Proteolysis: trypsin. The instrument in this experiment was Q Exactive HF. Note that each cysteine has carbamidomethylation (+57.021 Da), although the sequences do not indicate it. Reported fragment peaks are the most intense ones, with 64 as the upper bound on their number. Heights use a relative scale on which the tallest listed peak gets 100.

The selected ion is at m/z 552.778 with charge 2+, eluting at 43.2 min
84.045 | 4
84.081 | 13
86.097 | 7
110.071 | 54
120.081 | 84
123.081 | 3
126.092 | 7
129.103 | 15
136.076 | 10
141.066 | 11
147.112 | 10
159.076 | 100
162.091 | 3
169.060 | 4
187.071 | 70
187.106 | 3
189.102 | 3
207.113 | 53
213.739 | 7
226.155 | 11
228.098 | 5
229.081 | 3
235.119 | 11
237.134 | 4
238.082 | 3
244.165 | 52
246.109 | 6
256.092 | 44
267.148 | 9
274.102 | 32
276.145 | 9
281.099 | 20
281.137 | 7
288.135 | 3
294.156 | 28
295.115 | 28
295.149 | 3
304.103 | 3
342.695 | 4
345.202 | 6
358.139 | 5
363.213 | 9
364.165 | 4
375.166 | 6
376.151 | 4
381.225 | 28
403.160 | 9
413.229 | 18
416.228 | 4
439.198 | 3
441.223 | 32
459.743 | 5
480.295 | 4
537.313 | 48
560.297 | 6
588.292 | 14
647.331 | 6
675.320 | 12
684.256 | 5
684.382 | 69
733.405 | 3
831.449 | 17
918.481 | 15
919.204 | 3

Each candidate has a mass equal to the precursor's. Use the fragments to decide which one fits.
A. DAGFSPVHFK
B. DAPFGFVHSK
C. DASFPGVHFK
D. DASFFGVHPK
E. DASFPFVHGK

Option D. Matches among the b and y ions: 4 for A, 4 for B, 9 for C, 13 for D and 9 for E.

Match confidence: 99%
Fragment annotation: {"imm K-17": 84.08, "imm H": 110.07, "imm F": 120.08, "y1-18": 129.10, "y1": 147.11, "a2": 159.08, "b2-18": 169.06, "b2": 187.07, "y2-18": 226.16, "int. HP": 235.12, "int. VH": 237.13, "y2": 244.17, "a3": 246.11, "b3-18": 256.09, "b3": 274.10, "int. GVH": 294.16, "y6^2": 342.70, "y3-18": 363.21, "y3": 381.23, "b4-18": 403.16, "y7^2": 416.23, "int. SFFG": 439.20, "int. FGVH": 441.22, "y8^2": 459.74, "y4": 480.30, "y5": 537.31, "y6": 684.38, "y7": 831.45, "y8": 918.48}